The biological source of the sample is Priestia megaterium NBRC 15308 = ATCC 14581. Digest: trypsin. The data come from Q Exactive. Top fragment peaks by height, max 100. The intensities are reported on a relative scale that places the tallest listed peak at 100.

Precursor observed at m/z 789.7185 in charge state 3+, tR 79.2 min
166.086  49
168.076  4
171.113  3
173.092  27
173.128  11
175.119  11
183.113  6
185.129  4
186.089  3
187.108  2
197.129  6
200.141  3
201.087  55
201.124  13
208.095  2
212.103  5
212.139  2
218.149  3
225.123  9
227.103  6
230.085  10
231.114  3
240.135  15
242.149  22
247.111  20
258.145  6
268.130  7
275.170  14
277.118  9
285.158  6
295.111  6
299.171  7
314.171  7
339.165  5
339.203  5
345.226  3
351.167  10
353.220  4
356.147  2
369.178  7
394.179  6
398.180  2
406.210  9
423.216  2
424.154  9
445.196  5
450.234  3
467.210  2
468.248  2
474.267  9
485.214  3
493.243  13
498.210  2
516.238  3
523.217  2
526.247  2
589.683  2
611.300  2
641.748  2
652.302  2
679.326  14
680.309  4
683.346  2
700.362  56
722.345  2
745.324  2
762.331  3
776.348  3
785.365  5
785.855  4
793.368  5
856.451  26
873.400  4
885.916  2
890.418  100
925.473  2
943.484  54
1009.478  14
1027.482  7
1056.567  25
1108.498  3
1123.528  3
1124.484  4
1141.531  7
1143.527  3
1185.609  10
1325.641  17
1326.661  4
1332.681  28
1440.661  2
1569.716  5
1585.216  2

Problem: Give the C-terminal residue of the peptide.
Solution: Lysine (K)

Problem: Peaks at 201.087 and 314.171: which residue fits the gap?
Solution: The gap is 113.084, which matches leucine or isoleucine (L/I), residue mass 113.084.

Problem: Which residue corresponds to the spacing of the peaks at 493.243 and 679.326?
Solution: A difference of 186.083 is observed; it matches tryptophan (W), residue mass 186.079.

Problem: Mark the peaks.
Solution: 218.149: y2 +AK | 275.170: y3 +G | 406.210: y4 +M | 493.243: y5 +S | 679.326: y6 +W | 793.368: y7 +N | 890.418: y8 +P | 1027.482: y9 +H | 1141.531: y10 +N | 1325.641: y12 +AL | 1440.661: y13 +D | 1569.716: y14 +E | 785.365: y14^2 | 201.087: b2 +AE | 314.171: b3 +L | 200.141: y2-18 | 201.124: y2-17 | 258.145: y3-17 | 776.348: y7-17 | 873.400: y8-17 | 1009.478: y9-18 | 1123.528: y10-18 | 1124.484: y10-17 | 173.092: a2 | 285.158: internal QGV | 299.171: internal LQG | 398.180: internal PNW | 445.196: internal TVED | 485.214: internal PNWS

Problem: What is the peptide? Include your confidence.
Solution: AELQGVTVEDALNHPNWSMGAK
Match confidence: near certain
Alternatives: none

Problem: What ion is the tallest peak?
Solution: It is y8 at m/z 890.418: the last 8 residues (PNWSMGAK), charge 1+.

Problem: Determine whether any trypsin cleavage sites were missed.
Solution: None.

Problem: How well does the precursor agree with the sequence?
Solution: Theoretical m/z 789.7181; mass error +0.5 ppm.

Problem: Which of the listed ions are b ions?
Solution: b2 and b3.